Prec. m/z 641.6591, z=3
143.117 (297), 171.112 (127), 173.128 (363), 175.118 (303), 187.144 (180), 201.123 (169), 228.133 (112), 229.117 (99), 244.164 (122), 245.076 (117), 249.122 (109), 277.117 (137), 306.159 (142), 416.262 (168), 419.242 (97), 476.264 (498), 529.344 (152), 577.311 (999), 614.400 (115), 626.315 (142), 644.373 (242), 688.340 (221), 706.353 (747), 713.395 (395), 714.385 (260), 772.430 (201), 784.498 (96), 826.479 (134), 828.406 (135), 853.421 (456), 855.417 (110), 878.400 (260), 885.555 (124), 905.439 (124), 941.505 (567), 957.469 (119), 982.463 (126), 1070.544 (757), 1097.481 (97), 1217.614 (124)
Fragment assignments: internal-GL-28 at 143.117 | internal-GL at 171.112 | y(1) at 175.118 | internal-LD-28 at 201.123 | b(2) at 228.133 | internal-LD at 229.117 | internal-DE at 245.076 | internal-EF-28 at 249.122 | internal-EF at 277.117 | y(2) at 306.159 | y(3) at 419.242 | y(4) at 476.264 | y(5) at 577.311 | y(6)-18 at 688.340 | y(6) at 706.353 | b(6) at 713.395 | b(7) at 826.479 | y(7) at 853.421 | y(15)^2 at 905.439 | b(8) at 941.505 | y(8) at 982.463 | b(9) at 1070.544 | y(9) at 1097.481 | b(10) at 1217.614
Putative IDs:
- LNTRLDIDEFETGLMR	99%
PTMs: none | Formula: C82H135N23O28S | Theoretical neutral mass: 1921.9568 Da | Share of listed intensity explained: 71% | Bond coverage: 12 of 15 | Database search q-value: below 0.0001 | Source protein: Lipoprotein (BATR1942_00845, A0ABM5LTH2)

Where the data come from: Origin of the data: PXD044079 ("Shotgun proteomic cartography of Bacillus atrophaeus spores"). The sample was taken from Bacillus atrophaeus ATCC 9372. Sample details: strain: ATCC 9372; material: spores; extract: SDS-PAGE single band, trypsin digest. Peptides were generated by digestion with trypsin. For these measurements the instrument was Q Exactive HF.